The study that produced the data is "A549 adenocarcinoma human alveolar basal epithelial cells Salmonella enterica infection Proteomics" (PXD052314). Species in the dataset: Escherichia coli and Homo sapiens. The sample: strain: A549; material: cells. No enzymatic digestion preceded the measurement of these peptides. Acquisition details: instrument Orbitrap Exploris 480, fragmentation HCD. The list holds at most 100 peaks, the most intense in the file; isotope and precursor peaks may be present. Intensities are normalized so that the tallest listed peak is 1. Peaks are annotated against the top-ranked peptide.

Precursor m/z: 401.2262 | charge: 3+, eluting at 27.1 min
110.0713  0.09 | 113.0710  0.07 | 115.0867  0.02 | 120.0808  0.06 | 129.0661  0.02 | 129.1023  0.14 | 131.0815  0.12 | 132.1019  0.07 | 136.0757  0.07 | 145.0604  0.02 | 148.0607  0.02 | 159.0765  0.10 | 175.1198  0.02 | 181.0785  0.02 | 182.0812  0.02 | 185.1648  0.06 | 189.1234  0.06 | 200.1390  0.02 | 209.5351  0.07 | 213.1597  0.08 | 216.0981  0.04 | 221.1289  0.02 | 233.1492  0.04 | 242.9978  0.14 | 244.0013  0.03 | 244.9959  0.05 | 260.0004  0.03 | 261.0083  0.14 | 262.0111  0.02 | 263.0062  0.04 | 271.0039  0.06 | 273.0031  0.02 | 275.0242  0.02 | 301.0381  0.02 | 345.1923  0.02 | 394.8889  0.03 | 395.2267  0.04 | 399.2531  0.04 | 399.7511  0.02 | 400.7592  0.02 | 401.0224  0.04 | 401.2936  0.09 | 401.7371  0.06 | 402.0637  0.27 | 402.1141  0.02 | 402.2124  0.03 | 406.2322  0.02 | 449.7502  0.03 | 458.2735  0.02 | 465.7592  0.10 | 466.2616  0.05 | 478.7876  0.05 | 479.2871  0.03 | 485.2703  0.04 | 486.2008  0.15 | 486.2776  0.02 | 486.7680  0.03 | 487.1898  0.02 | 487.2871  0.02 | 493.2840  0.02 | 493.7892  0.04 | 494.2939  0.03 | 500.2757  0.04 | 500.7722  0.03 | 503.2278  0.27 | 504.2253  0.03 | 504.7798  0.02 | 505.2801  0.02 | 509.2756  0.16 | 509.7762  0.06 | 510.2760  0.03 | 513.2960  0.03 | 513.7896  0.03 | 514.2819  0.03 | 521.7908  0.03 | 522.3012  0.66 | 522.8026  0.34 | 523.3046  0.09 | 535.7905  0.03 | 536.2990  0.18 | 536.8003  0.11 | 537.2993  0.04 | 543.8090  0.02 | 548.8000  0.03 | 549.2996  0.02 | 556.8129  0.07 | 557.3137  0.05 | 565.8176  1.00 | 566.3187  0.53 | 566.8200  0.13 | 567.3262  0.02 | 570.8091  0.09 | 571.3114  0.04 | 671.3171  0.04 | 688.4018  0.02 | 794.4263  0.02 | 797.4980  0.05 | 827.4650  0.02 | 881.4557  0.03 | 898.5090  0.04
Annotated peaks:
565.8176  y11++
522.3012  y10++
566.3187  y11++ iso1
522.8026  y10++ iso1
566.8200  y11++ iso2
131.0815  a2
159.0765  b2
523.3046  y10++ iso2
556.8129  y11-H2O++
132.1019  y1
557.3137  y11-H2O++ iso1
493.7892  y9++
216.0981  b3
395.2267  precursor-H2O+++
898.5090  y8-NH3
233.1492  y2
485.2703  b10++
513.7896  y10-NH3++
514.2819  b6
494.2939  y9++ iso1
513.2960  y10-H2O++
535.7905  b11++
688.4018  y6
567.3262  y11++ iso3
827.4650  y7-NH3
458.2735  y8++
129.0661  internal GA
486.2776  a6
145.0604  internal SG
Putative peptide: ASGAARIRGETL - secure, 99%
Theoretical neutral mass: 1200.6575 Da
Matched intensity: 48%
Backbone bonds with an ion: 7 of 11
Order not fixed by the main ion series: A5-R6, I7-E10